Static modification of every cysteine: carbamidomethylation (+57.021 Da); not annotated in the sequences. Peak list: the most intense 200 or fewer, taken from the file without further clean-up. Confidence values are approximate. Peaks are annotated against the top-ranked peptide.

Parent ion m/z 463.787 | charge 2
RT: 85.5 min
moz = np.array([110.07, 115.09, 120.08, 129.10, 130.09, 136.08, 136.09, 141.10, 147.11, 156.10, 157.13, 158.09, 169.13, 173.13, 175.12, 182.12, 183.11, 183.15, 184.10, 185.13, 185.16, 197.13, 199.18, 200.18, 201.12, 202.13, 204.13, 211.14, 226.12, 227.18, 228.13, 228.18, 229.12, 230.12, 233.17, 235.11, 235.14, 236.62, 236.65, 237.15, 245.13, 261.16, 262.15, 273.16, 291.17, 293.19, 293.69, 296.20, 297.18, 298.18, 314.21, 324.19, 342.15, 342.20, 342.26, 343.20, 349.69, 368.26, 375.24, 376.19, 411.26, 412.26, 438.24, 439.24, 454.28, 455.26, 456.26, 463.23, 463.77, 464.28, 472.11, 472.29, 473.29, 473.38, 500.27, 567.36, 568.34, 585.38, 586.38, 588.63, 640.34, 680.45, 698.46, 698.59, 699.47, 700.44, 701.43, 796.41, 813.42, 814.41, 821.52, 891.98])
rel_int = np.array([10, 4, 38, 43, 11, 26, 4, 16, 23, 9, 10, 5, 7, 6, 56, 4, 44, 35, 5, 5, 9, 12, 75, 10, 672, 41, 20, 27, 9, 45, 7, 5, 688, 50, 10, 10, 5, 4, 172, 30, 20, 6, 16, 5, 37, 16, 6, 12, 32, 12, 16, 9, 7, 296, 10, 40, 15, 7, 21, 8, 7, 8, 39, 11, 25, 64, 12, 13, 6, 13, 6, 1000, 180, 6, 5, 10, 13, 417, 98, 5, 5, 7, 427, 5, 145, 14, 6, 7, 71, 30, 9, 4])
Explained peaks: 472.29 y4+, 229.12 b2+, 201.12 a2+, 698.46 y6+, 585.38 y5+, 342.20 b3+, 473.29 y4+ iso1, 236.65 y4++, 699.47 y6+ iso1, 586.38 y5+ iso1, 199.18 internal LL-CO, 455.26 y4-NH3+, 175.12 y1+, 230.12 b2+ iso1, 227.18 internal LL, 202.13 a2+ iso1, 343.20 b3+ iso1, 183.15 internal LP-CO, 237.15 y4++ iso1, 211.14 internal LP, 454.28 y4-H2O+, 375.24 y3+, 245.13 y2-NH3+, 262.15 y2+, 314.21 a3+, 293.19 y5++, 568.34 y5-NH3+, 298.18 internal PIS, 456.26 y4-NH3+ iso1, 200.18 internal LL-CO iso1, 567.36 y5-H2O+, 324.19 b3-H2O+, 411.26 internal LPIS, 228.13 y4-NH3++, 680.45 y6-H2O+, 293.69 y5++ iso1, 228.18 internal LL iso1, 158.09 y1-NH3+
ID: DLLLPISR, near certain, 99%
Modified residues: none
Molecular formula: C42H75N11O12
Share of listed intensity explained: 87%
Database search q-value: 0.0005
Measured neutral mass: 925.559 Da
Order not fixed by the main ion series: D1-L2

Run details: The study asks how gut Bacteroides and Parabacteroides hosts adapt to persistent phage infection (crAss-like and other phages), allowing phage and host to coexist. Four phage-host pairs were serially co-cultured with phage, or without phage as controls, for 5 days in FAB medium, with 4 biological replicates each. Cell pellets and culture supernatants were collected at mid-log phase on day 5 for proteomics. Enzymatic digestion was performed using trypsin. Recorded with HCD fragmentation (instrument: Orbitrap Exploris 480).